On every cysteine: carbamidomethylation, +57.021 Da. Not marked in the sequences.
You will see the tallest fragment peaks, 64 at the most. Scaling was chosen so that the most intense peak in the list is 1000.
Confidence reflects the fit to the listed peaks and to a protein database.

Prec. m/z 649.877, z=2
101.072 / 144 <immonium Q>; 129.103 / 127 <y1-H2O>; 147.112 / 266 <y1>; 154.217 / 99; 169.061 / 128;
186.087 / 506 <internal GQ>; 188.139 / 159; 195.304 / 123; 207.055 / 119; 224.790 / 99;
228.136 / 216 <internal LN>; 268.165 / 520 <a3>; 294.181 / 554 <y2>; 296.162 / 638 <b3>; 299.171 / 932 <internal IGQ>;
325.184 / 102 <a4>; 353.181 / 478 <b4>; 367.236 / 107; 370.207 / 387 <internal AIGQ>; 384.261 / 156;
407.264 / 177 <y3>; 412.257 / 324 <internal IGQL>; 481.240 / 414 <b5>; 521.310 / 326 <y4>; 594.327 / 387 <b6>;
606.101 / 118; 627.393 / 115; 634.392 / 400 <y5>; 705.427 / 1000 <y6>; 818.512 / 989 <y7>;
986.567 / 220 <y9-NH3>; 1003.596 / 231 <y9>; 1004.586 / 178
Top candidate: (-17.03)-QAIGQLALNLFK
Estimated probability: 0.99
PTMs: cyclisation to pyroglutamate on the N-terminus; Bonds covered: 9 of 11; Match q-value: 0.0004; Stretches of unproven order: Q1-I3

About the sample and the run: The protease used was trypsin.